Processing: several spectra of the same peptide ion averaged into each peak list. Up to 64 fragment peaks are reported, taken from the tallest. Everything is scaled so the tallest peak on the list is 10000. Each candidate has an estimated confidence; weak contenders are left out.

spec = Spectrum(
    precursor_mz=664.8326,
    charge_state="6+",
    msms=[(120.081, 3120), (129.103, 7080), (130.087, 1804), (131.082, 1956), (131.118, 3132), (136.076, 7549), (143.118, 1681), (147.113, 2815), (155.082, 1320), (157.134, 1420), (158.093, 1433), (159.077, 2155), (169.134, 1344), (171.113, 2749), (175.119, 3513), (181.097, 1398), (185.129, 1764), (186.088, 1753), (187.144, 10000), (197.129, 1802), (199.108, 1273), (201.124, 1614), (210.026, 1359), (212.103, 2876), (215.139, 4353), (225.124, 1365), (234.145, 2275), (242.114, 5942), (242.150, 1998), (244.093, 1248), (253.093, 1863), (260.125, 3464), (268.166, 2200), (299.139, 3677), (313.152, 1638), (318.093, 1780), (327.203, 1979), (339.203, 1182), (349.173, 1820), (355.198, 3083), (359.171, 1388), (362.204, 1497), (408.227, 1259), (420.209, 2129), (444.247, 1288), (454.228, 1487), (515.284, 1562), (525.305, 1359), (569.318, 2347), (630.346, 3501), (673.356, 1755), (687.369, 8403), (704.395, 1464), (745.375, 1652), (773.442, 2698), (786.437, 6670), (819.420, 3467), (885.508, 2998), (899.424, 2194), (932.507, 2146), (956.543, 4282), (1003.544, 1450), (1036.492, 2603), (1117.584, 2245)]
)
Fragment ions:
| m/z | ion |
|---|---|
| 175.119 | y1 |
| 569.318 | y5 |
| 1036.492 | y9 |
| 242.150 | b2 |
| 339.203 | b3 |
| 158.093 | y1-NH3 |
| 225.124 | b2-NH3 |
| 120.081 | imm F |
Candidate peptides: {"LQPTINTNKDSEIDAHKQESGIAPNFVHSQDGSHLR": "60%", "anything else": "40%"}

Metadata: The biological material was derived from Escherichia coli. Fragmentation = HCD.